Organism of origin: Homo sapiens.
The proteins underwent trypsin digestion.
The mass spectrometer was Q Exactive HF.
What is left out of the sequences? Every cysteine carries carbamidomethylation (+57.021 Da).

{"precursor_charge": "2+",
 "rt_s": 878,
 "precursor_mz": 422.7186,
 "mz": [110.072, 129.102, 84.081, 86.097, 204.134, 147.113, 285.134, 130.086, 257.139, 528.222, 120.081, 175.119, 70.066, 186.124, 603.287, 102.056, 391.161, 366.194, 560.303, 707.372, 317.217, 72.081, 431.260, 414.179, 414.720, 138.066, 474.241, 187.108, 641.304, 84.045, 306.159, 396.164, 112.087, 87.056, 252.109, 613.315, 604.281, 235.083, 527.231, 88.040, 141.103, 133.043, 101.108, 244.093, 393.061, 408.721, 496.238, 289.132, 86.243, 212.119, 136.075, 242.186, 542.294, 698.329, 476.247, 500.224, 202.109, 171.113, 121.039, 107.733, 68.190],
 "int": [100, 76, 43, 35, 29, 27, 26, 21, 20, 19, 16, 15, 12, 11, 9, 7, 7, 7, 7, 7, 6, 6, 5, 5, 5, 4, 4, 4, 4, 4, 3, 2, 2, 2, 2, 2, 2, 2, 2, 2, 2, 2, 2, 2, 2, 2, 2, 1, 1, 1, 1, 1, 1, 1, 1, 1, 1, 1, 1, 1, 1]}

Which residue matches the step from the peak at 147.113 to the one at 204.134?
The interval measures 57.021 and matches glycine (G), residue mass 57.021.

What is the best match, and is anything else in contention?
HFQ[Deamidated]NLGK - 99%

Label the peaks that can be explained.
imm(H) 110.072
y1-H2O+ 129.102
imm(K-NH3) 84.081
imm(L/I) 86.097
y2+ 204.134
y1+ 147.113
b2+ 285.134
y1-NH3+ 130.086
a2+ 257.139
b4+ 528.222
imm(F) 120.081
y2-H2O+ 186.124
internal FQ[Deamidated]N 391.161
y5+ 560.303
y6+ 707.372
y3+ 317.217
y4+ 431.260
b3+ 414.179
y2-NH3+ 187.108
b5+ 641.304
b3-H2O+ 396.164
imm(N) 87.056
imm(K) 101.108
internal Q[Deamidated]N 244.093
b6+ 698.329
a4+ 500.224
internal LG 171.113

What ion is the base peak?
The ion at m/z 110.072 is imm(H), corresponding to the immonium ion of histidine.

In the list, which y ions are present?
y1, y2, y3, y4, y5 and y6.

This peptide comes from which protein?
Afamin (AFM, P43652), residues 418 to 424.

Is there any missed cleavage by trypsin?
No missed sites.